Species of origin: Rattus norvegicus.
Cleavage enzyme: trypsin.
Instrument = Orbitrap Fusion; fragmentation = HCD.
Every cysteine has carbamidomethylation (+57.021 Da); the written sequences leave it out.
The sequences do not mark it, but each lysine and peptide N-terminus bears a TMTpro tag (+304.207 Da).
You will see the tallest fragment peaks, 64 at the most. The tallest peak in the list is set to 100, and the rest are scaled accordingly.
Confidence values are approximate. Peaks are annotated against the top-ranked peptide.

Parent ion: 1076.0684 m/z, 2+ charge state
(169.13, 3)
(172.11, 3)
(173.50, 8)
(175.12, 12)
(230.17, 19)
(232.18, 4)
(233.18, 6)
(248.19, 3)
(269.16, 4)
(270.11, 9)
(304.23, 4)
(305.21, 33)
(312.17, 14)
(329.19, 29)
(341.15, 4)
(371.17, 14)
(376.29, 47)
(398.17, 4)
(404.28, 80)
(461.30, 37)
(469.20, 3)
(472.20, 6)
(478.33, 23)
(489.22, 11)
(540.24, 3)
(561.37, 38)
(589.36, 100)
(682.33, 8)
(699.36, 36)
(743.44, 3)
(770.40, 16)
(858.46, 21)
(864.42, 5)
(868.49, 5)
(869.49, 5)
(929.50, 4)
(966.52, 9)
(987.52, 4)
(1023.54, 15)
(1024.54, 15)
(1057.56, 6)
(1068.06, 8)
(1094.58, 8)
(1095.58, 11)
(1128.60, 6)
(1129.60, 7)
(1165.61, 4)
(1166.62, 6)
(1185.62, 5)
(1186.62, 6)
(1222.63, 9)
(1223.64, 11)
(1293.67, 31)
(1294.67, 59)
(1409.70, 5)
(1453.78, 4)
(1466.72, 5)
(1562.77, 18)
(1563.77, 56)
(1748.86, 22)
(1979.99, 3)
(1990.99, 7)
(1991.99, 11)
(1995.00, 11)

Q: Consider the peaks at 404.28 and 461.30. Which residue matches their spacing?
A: That is a gap of 57.02, so it matches glycine (G) (residue mass 57.02).

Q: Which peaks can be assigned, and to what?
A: {"y1 +R": 175.12, "y3 +PG": 329.19, "y4 +C": 489.22, "y6 +PL": 699.36, "y7 +A": 770.40, "y9 +PV": 966.52, "y10 +G": 1023.54, "y11 +A": 1094.58, "y12 +A": 1165.61, "y13 +G": 1222.63, "y14 +A": 1293.67, "y17 +PGD": 1562.77, "b1 +V": 404.28, "b2 +G": 461.30, "b3 +Q": 589.36, "b5 +PG": 743.44, "b6 +D": 858.46, "b7 +A": 929.50, "b9 +GA": 1057.56, "b10 +A": 1128.60, "b11 +G": 1185.62, "y3-NH3": 312.17, "y4-NH3": 472.20, "y6-NH3": 682.33, "a1": 376.29, "a3": 561.37, "internal PGD": 270.11, "internal PGDA": 341.15, "internal PLC": 371.17, "internal QPGD": 398.17, "internal PGDAGA": 469.20, "whole tag": 305.21, "y10 iso1": 1024.54, "y11 iso1": 1095.58, "b10 iso1": 1129.60, "b11 iso1": 1186.62, "y13 iso1": 1223.64}

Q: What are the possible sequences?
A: VGQPGDAGAAGPVAPLCPGR
Conf.: 0.99

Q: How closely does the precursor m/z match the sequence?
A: By calculation the m/z is 1076.0686, which means an error of -0.2 ppm.

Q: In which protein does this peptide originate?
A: Alpha-2-HS-glycoprotein (Ahsg, P24090), residues 327 to 346.

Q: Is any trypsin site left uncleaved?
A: None.